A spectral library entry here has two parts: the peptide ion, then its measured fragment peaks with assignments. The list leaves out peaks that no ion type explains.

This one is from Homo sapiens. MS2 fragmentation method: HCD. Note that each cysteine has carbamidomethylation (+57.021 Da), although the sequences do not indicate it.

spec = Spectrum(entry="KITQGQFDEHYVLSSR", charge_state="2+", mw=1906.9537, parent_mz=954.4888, masses=np.array([175.120, 230.114, 262.151, 343.235, 349.184, 415.194, 462.268, 561.337, 656.373, 719.343, 724.399, 803.441, 824.895, 825.389, 833.895, 861.460, 890.444, 918.471, 945.480, 945.976, 990.501, 1047.517, 1105.527, 1184.573, 1252.599, 1347.639, 1380.649, 1437.678, 1446.696, 1548.700, 1559.803, 1565.730, 1666.794]), heights=np.array([9, 12, 8, 7, 33, 7, 47, 30, 8, 15, 27, 9, 6, 12, 100, 38, 24, 26, 44, 65, 55, 7, 25, 9, 46, 9, 12, 56, 13, 8, 11, 14, 18]), label=["y1", "int TQ", "y2", "b3", "y3", "int TQGQ", "y4", "y5", "b6", "y12(2+)", "y6", "b7", "y14-H2O(2+)", "y14-NH3(2+)", "y14(2+)", "y7", "y15(2+)", "b8", "precursor-H2O(2+)", "precursor-NH3(2+)", "y8", "b9", "y9", "b10", "y10", "b11", "y11", "y12", "b12", "y13-NH3", "b13", "y13", "y14"])
P(correct): 99%

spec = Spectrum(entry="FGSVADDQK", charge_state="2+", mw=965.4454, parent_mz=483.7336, masses=np.array([101.072, 120.081, 129.103, 130.087, 147.113, 159.113, 177.102, 187.108, 205.097, 257.161, 258.145, 274.119, 275.171, 292.129, 390.198, 505.226, 576.263, 675.331, 762.364, 801.375, 819.385]), heights=np.array([10, 100, 16, 3, 5, 10, 14, 3, 23, 7, 15, 9, 12, 8, 8, 8, 33, 9, 15, 4, 25]), label=["immonium Q", "immonium F", "y1-H2O", "y1-NH3", "y1", "int SV-CO", "a2", "int SV", "b2", "y2-H2O", "y2-NH3", "b3-H2O", "y2", "b3", "y3", "y4", "y5", "y6", "y7", "y8-H2O", "y8"])
P(correct): 99%

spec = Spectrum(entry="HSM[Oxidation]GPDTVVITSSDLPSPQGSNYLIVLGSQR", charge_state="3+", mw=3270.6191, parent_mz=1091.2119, masses=np.array([175.118, 189.086, 226.118, 303.177, 390.208, 391.144, 412.175, 447.229, 470.712, 527.253, 560.313, 568.768, 577.776, 612.285, 647.278, 659.381, 757.895, 766.413, 772.463, 841.347, 849.449, 858.455, 885.546, 914.992, 940.416, 1053.496, 1162.648, 1306.692, 1443.625, 1556.702, 1715.914]), heights=np.array([12, 6, 14, 11, 14, 18, 5, 99, 21, 12, 77, 12, 22, 18, 5, 100, 5, 93, 30, 32, 5, 69, 22, 13, 58, 49, 5, 14, 11, 26, 25]), label=["y1", "int TS", "int PQ", "y2", "y3", "int TSSD", "b8-H2O(2+)", "y4", "b9(2+)", "b10(2+)", "y5", "b11-H2O(2+)", "b11(2+)", "b12-H2O(2+)", "int PQGSNY", "y6", "y14-NH3(2+)", "y14(2+)", "y7", "b8", "y16-H2O(2+)", "y16(2+)", "y8", "y17(2+)", "b9", "b10", "y10", "y12", "b14", "b15", "y16"])
P(correct): 99%

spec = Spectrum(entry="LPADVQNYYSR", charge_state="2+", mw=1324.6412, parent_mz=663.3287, masses=np.array([141.102, 169.097, 175.119, 183.149, 211.144, 284.124, 383.192, 397.209, 425.216, 588.272, 606.785, 702.321, 813.353, 830.378, 929.446, 1044.473, 1115.510, 1212.566]), heights=np.array([12, 15, 17, 16, 16, 29, 11, 13, 9, 13, 100, 33, 9, 52, 39, 54, 72, 22]), label=["int PA-CO", "int PA", "y1", "a2", "b2", "int PAD", "int PADV", "b4", "y3", "y4", "y10(2+)", "y5", "y6-NH3", "y6", "y7", "y8", "y9", "y10"])
P(correct): 99%